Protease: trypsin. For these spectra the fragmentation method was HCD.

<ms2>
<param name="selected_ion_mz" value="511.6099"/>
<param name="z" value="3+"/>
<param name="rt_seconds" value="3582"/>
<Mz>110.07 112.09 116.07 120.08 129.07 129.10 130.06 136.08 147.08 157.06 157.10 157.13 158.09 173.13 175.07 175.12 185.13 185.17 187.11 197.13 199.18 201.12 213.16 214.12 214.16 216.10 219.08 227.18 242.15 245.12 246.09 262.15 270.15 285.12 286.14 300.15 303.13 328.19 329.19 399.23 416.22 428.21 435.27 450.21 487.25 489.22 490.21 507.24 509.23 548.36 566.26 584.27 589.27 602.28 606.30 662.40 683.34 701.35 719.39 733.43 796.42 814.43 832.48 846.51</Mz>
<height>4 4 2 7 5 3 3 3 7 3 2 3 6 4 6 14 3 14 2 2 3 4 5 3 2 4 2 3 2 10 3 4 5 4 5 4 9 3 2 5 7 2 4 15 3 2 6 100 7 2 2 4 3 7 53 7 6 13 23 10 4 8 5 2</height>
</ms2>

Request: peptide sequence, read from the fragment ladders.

Converting the precursor at m/z 511.6099 (3+) to neutral mass gives 1531.808 Da.

y series, C-terminal end first, starting from the mass of water plus a proton (19.018):
y1 175.12: +156.10 = R
y2 262.15: +87.03 = S
y4 450.21: +188.06 = possibly G + M, or S + T
y5 507.24: +57.03 = G
y6 606.30: +99.06 = V
y7 719.39: +113.09 = L/I
y8 832.48: +113.09 = L/I
Remaining mass between the last y ion and MH+: 700.34 = unidentified residues

b series, read from the N-terminus, starting from a proton (1.007):
b2 175.07: +174.06 = a gap consistent with S + S
b3 303.13: +128.06 = Q
b4 416.22: +113.09 = L/I
b5 487.25: +71.03 = A
b6 602.28: +115.03 = D
b7 701.35: +99.07 = V
b8 814.43: +113.08 = L/I

These steps get as far as {174.06}QLADVLLVG{188.06}SR, leaving the gaps open. Leu and Ile weigh the same, so both are written L.

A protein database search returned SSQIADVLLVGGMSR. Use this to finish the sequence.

SS accounts for the 174.06 gap (calc. 174.064).
GM accounts for the 188.06 gap (calc. 188.062).
Calculated mass 1531.803 Da; observed 1531.808 Da.

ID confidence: high, 99%
Explained peaks: y5 = 507.24, y6 = 606.30, y7 = 719.39, y4 = 450.21, y1 = 175.12, internal VL-CO = 185.17, b7 = 701.35, y2-NH3 = 245.12, b3 = 303.13, b8 = 814.43, b4 = 416.22, a2 = 147.08, b6 = 602.28, y1-NH3 = 158.09, b2 = 175.07, y5-NH3 = 490.21, b7-H2O = 683.34, internal IADV = 399.23, internal VL = 213.16, y8 = 832.48, internal ADV = 286.14, b3-H2O = 285.12, internal SQ = 216.10, internal IAD = 300.15, b6-H2O = 584.27, immonium R-NH3 = 112.09, y2 = 262.15, b8-H2O = 796.42, internal VGG = 214.12, internal IA-CO = 157.13, internal LL = 227.18, internal DVL = 328.19, internal LL-CO = 199.18, internal IA = 185.13, internal VG-CO = 129.10, b2-H2O = 157.06, b5 = 487.25, internal GGM = 246.09, y6-NH3 = 589.27, internal QI = 242.15, internal VG = 157.10, internal MS = 219.08, y5-H2O = 489.22, internal QI-CO = 214.16